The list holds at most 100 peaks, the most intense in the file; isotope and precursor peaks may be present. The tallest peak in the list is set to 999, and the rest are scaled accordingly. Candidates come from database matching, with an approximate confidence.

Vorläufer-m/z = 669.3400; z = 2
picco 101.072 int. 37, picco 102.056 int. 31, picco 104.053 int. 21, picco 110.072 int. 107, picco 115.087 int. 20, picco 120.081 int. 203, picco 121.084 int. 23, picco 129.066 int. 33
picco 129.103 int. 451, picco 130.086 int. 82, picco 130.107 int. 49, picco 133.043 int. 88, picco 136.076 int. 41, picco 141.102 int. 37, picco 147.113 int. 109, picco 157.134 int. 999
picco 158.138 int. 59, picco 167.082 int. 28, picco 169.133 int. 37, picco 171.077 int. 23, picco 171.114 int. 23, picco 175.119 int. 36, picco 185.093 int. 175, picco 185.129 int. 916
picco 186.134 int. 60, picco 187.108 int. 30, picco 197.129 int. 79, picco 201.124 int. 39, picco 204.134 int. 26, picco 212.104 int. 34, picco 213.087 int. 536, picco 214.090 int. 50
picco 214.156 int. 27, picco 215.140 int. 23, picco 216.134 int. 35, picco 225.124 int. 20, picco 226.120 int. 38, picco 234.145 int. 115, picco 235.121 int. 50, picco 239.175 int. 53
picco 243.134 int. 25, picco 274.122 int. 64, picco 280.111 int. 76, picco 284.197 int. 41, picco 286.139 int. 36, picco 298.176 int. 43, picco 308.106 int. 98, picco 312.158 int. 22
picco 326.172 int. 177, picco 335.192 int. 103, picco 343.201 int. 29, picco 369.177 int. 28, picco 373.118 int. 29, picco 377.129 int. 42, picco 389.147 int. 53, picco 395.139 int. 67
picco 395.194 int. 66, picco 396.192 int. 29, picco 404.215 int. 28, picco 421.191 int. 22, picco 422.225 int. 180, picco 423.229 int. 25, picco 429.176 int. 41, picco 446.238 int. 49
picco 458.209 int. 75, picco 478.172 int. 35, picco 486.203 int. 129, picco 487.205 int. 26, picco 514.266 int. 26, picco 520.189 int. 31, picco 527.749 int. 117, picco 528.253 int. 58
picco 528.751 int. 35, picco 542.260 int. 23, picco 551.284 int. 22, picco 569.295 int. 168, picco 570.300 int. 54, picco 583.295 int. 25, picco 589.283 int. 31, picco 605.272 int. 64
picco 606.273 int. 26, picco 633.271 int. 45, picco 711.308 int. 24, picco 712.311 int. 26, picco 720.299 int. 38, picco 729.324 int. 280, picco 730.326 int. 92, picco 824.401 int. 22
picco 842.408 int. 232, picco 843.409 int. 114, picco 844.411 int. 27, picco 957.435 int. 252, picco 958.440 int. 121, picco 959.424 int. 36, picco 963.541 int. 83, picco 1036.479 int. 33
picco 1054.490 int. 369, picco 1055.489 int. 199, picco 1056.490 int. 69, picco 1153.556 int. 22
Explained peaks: y1 +K 147.11 | y2 +S 234.15 | y3 +T 335.19 | y4 +S 422.23 | y5 +F 569.30 | y6 +C[+57.0215] 729.32 | y7 +I 842.41 | y8 +D 957.44 | y9 +P 1054.49 | y9++ 527.75 | y10 +V 1153.56 | b2 +AL 185.13 | b3 +V 284.20 | y1-H2O 129.10 | y1-NH3 130.09 | y2-H2O 216.13 | y4-H2O 404.22 | y5-H2O 551.28 | y6-H2O 711.31 | y7-H2O 824.40 | y9-H2O 1036.48 | a2 157.13 | internal-VP-CO 169.13 | internal-PD-CO 185.09 | internal-VP 197.13 | internal-PD 213.09 | internal-IC[+57.0215] 274.12 | internal-C[+57.0215]F-CO 280.11 | internal-C[+57.0215]F 308.11 | internal-VPD 312.16 | internal-PDI 326.17 | internal-C[+57.0215]FS-H2O 377.13 | internal-DIC[+57.0215] 389.15 | internal-C[+57.0215]FS 395.14 | internal-IC[+57.0215]F 421.19 | internal-PDIC[+57.0215] 486.20 | internal-PDIC[+57.0215]F 633.27 | internal-PDIC[+57.0215]FS 720.30 | F immonium 120.08 | C(cam) immonium 133.04 | F immonium iso1 121.08 | y1-H2O iso1 130.11 | a2 iso1 158.14 | b2 iso1 186.13 | internal-PD iso1 214.09 | y4 iso1 423.23 | internal-PDIC[+57.0215] iso1 487.21 | y9++ iso1 528.25 | y9++ iso2 528.75 | y5 iso1 570.30 | y6 iso1 730.33 | y7 iso1 843.41 | y7 iso2 844.41 | y8 iso1 958.44 | y9 iso1 1055.49 | y9 iso2 1056.49
Suggested sequence: ALVPDIC[+57.0215]FSTSK - 99%
PTMs: carbamidomethylation on C7 | Chemical formula: C59H96N14O19S | Monoisotopic mass: 1336.6697 Da | Bonds covered: 10 of 11 | Source protein: Thrombospondin-2 (THBS2, P35442) | Protein positions: 595-606 | Measured neutral mass: 1336.665 Da | Residues the ladder does not order: A1-L2

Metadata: Origin (species): Homo sapiens. The fragmentation method was HCD.